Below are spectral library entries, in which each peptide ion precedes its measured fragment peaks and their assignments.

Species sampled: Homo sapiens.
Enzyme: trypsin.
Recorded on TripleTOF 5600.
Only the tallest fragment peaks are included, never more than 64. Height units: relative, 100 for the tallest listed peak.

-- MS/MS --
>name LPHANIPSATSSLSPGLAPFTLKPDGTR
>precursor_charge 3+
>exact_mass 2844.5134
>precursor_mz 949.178
#M/Z,Rel. Int.,label
235.122,13,
240.175,13,
242.117,14,
268.171,24,
311.214,13,
323.144,11,internal HAN
333.195,53,y3
339.203,20,internal PGLA
346.175,18,internal PFT
419.242,11,b4
420.199,12,internal PHAN
426.221,10,
436.220,11,
436.241,19,
441.250,12,
501.775,11,b10++
533.281,30,b5
545.259,30,y5
545.282,21,b11++
566.308,20,y10++
566.331,14,
579.805,14,b12-H2O++
601.830,11,y11++
613.315,13,
618.386,15,
646.343,18,
646.366,33,b6
646.395,17,
673.366,22,y6
735.403,14,y14++
735.432,11,
735.920,15,
786.425,11,
786.461,16,y7
879.144,22,
887.472,10,
887.488,11,y8
887.517,14,
901.467,12,
1034.595,15,
1131.573,29,
1131.595,97,
1131.626,100,y10
1131.653,22,
1158.596,15,b12-H2O
1166.601,13,
1176.574,17,
1180.669,15,
1181.645,26,
1202.609,24,
1202.652,27,y11
1202.676,34,
1315.735,16,y12
1358.692,13,b14-H2O
1358.744,19,
1376.722,24,b14
1377.680,10,
1469.747,19,
1469.782,26,
1469.816,33,y14
1469.869,25,
1470.845,29,
1478.818,18,
Match confidence: confident

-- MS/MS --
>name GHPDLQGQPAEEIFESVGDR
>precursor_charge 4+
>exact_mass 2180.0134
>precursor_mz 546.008
#M/Z,Rel. Int.,label
86.099,92,L/I immonium
120.083,53,F immonium
169.099,31,
169.139,25,
175.121,52,y1
181.101,29,
183.150,44,
186.083,33,
195.091,58,b2
242.156,38,
255.147,33,
259.097,34,
280.152,29,
298.145,67,internal PAE
300.161,26,
326.174,30,internal PDL
330.153,25,
341.175,25,
347.163,67,y3
357.256,30,
364.147,34,
381.180,28,
427.183,100,
427.233,38,internal LQGQ
446.244,71,y4
466.214,28,
468.285,30,
468.313,26,
470.333,81,
495.286,28,
512.275,33,
520.257,43,b5
521.264,53,
528.281,34,
533.255,77,
533.273,48,y5
533.284,43,
534.283,81,
537.286,45,
596.350,44,
639.312,28,internal PDLQGQ
644.317,29,y6-H2O
648.312,99,b6
662.334,47,
663.320,33,
680.468,28,
681.481,58,
691.420,33,
705.341,63,b7
722.361,37,
728.404,28,
806.405,36,
809.386,62,y7
809.430,29,
810.369,42,
824.450,95,
825.427,48,
826.459,48,
833.388,76,b8
845.479,48,
881.604,33,
904.503,30,
922.467,42,y8
1181.540,54,
Match confidence: confident

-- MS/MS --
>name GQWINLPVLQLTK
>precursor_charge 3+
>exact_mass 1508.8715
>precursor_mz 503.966
#M/Z,Rel. Int.,label
84.081,12,K-NH3 immonium
86.098,68,L/I immonium
136.077,11,
147.114,14,y1
159.090,25,W immonium
169.063,19,b2-NH3
169.136,22,
186.078,11,
186.089,20,b2
187.089,11,
197.126,16,
200.143,13,
228.141,18,
229.138,12,
242.152,33,internal LQ
244.170,34,
248.162,20,y2
255.152,15,
272.178,64,
296.196,12,
300.180,19,
327.223,11,
341.220,18,internal INL
343.211,12,
357.254,12,
361.251,25,y3
369.199,11,
372.158,12,
372.170,41,b3
397.194,18,
399.760,33,y7++
410.285,11,
414.217,39,internal WIN
438.258,13,
438.278,22,
440.230,14,
472.282,19,y4-NH3
485.259,13,b4
486.215,12,
489.308,25,y4
551.337,15,
582.274,25,b5-NH3
585.676,14,
599.279,13,
599.309,16,b5
600.305,16,
602.375,81,
602.405,50,
604.687,13,
640.437,12,
650.341,12,
668.361,11,
678.355,13,
695.360,24,b6-NH3
701.434,20,
701.460,48,y6
712.398,21,
784.954,13,
798.511,72,y7
798.543,37,
799.511,100,
911.587,17,y8
1025.627,36,y9
Match confidence: confident

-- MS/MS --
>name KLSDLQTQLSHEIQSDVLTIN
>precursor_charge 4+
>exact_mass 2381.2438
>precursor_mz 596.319
#M/Z,Rel. Int.,label
84.044,23,E-H2O immonium
86.098,100,L/I immonium
87.055,15,N immonium
101.072,13,Q immonium
120.080,27,
129.101,22,
133.060,58,y1
187.141,20,
197.130,18,
212.104,12,
215.139,21,
246.144,28,y2
296.196,17,
316.152,14,internal LSD
338.189,12,
380.210,16,
429.239,14,
444.249,18,b4
451.243,15,
467.233,18,
505.295,12,b9-H2O++
529.336,13,
557.317,26,
557.349,18,
574.363,19,
580.310,21,
668.362,12,b6-NH3
676.895,14,
685.394,18,b6
690.867,47,b12++
696.338,14,
708.375,12,
710.301,12,
720.348,15,
747.416,30,b13++
756.405,12,
759.473,12,
776.368,12,
786.404,21,
793.373,13,
793.406,23,
811.451,12,
811.939,21,
822.424,12,
854.941,13,b15++
896.434,14,
903.453,56,b16-H2O++
910.435,18,
912.439,19,
912.484,83,
912.938,27,
912.962,25,
914.485,13,b8
953.021,12,
961.995,32,b17++
1009.500,16,
1060.057,12,b19-H2O++
1060.542,14,b19-NH3++
1068.553,15,
1114.612,16,b10
1139.524,21,
1362.683,12,b12-H2O
1381.709,12,
Match confidence: confident